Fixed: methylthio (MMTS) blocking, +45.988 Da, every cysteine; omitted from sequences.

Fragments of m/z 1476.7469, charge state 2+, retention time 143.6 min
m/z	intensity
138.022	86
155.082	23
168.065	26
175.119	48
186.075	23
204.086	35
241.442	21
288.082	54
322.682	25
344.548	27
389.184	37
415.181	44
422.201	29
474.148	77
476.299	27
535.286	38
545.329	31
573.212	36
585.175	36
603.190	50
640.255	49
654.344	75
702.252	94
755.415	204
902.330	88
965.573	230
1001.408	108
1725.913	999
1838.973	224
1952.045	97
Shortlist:
#1 EAVN[Deamidated]GDADEVILPNTYGVEPLPQEILR (high, 85%)
Mods: deamidation on N4
Formula: C130H206N32O46
Matched intensity: 63%
Cleavages seen: 7 of 26
Neutral mass: 2951.479 Da
Order not fixed by the main ion series: E1-N4, G5-E9, P13-E19, P20-L26
Annotated peaks:
* 175.119 = y1
* 288.082 = internal N[Deamidated]GD
* 415.181 = b4
* 640.255 = b7-18
* 902.330 = b9
* 965.573 = y8
* 1001.408 = b10
* 1725.913 = y15
* 1838.973 = y16

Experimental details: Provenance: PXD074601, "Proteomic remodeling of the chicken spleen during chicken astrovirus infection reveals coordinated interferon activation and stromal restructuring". The biological source of the sample is Gallus gallus. Sample details: strain: specific-pathogen-free White Leghorn; material: spleen; time: 4 days post-infection. The peptides result from digestion with trypsin. MS used: Q Exactive.